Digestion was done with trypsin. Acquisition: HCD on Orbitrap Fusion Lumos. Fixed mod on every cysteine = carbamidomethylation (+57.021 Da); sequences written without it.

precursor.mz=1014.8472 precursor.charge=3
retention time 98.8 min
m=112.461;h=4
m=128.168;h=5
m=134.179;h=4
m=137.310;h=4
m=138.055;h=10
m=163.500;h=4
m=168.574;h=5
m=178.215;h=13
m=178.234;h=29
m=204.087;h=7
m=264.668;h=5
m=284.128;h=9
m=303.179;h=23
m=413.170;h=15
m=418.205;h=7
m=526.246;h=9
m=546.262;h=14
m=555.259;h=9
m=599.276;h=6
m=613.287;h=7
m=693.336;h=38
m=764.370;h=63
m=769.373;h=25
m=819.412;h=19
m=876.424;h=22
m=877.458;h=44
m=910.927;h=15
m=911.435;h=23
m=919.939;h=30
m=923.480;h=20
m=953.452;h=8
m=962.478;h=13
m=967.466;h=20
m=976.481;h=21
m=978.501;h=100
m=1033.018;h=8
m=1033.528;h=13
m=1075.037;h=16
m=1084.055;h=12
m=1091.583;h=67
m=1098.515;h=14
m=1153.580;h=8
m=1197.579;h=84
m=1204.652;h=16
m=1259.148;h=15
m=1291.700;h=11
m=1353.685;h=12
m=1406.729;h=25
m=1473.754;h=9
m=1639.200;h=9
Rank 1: PADEISVDRDVPWGVDSLITLAFQDQR - almost certain, 99%
PTMs: none
Elemental formula: C134H208N36O45
Theoretical neutral mass: 3041.5094 Da
Bond coverage: 18 of 26
Order not fixed by the main ion series: P1-D3, V7-D10, P12-G14, Q26-R27
Identified fragments: b3 284.128; y2 303.179; b4 413.170; y3 418.205; b5 526.246; y4 546.262; internal PWGVD 555.259; b6 613.287; y5 693.336; y6 764.370; b14++ 769.373; b16++ 876.424; y7 877.458; b17-H2O++ 910.927; b17-NH3++ 911.435; b17++ 919.939; y16++ 923.480; b18-H2O++ 967.466; b18++ 976.481; y8 978.501; b19++ 1033.018; b19++ iso1 1033.528; b20-NH3++ 1075.037; y9 1091.583; b10 1098.515; b11 1197.579; y10 1204.652; y22++ 1259.148; y11 1291.700; y12 1406.729